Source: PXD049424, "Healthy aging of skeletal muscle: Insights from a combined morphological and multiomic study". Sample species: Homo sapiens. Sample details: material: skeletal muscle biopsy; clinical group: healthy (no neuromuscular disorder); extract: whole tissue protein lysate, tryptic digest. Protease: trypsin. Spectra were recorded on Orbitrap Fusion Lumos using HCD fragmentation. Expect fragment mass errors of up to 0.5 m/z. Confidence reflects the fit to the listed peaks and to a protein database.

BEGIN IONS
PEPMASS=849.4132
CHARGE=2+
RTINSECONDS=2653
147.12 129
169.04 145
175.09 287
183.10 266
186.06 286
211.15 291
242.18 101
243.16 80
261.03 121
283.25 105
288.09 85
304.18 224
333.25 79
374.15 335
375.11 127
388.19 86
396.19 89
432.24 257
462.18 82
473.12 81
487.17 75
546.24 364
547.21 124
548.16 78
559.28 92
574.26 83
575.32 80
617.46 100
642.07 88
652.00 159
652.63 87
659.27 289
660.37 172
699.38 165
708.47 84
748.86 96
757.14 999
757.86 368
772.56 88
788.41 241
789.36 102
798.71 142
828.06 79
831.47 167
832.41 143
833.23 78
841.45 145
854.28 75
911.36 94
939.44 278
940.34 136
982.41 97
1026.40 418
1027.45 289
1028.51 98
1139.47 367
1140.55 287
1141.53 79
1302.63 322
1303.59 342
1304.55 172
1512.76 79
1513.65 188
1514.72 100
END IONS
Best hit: GQPLYLSC[Trioxidation]ELNKER (90%)
Modifications: trioxidation on C8
Elemental formula: C71H116N20O26S
Protein's organism: Homo sapiens
Precursor neutral mass: 1696.812 Da
Stretches of unproven order: G1-Q2
Fragment assignments:
- b2-NH3, 169.04
- y1, 175.09
- b2, 186.06
- b3, 283.25
- y2, 304.18
- b4, 396.19
- y3, 432.24
- y4, 546.24
- y4 13C, 547.21
- b5, 559.28
- y10++, 652.00
- y5, 659.27
- y11++, 708.47
- y12++, 757.14
- y6, 788.41
- y6 13C, 789.36
- y7, 939.44
- y7 13C, 940.34
- y8, 1026.40
- y8 13C, 1027.45
- y9, 1139.47
- y9 13C, 1140.55
- y10, 1302.63
- y12, 1512.76